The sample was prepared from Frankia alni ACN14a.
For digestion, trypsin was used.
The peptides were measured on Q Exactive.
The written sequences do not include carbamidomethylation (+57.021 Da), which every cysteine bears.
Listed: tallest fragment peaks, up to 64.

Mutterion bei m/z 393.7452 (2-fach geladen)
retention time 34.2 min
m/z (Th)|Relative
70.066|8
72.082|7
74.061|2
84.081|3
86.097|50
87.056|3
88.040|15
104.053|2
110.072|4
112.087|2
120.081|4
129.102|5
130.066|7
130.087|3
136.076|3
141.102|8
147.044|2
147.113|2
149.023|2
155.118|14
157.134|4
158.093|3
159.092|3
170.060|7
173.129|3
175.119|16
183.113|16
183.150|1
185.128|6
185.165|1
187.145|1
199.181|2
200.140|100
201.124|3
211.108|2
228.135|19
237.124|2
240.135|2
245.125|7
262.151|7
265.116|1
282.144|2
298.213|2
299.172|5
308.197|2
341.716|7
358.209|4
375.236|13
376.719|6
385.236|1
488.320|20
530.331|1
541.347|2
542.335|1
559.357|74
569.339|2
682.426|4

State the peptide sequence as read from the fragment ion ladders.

The precursor ion (m/z 393.7452, charge 2+) has a neutral mass of 785.476 Da.

y fragments, read from the C-terminus, starting with one water and one proton (19.018):
y1 175.119: +156.101 = R
y2 262.151: +87.032 = S
y3 375.236: +113.085 = L/I
y4 488.320: +113.084 = L/I
y5 559.357: +71.037 = A
From the end of the y ladder to the whole peptide (MH+): 227.13 = a mass that would fit A + R, or L/I + N, or Q + V

b ions read from the N-terminal end; the starting point is a proton (1.007):
b2 228.135: +227.128 = a mass that would fit A + R, or L/I + N, or Q + V
b3 299.172: +71.037 = A

Together the steps give [gap 227.128]ALLSR, with each open stretch written as its mass. Each L may be isoleucine.

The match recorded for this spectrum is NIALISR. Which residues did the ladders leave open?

- NI: calculated 227.127, observed 227.128
Peptide mass: 785.476 Da (calculated).

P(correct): 99%
Peak assignments:
ion	m/z
y1	175.119
y2	262.151
y3	375.236
y4	488.320
y5	559.357
b2	228.135
b3	299.172
y1-NH3	158.093
y2-NH3	245.125
y3-NH3	358.209
y5-H2O	541.347
y5-NH3	542.335
b2-NH3	211.108
b3-NH3	282.144
a1	87.056
a2	200.140
prec-NH3++	385.236
IA-CO internal	157.134
IS-CO internal	173.129
IS-H2O internal	183.113
IA internal	185.128
IS internal	201.124
IAL internal	298.213
Imm-L/I	86.097
Imm-R-NH3	112.087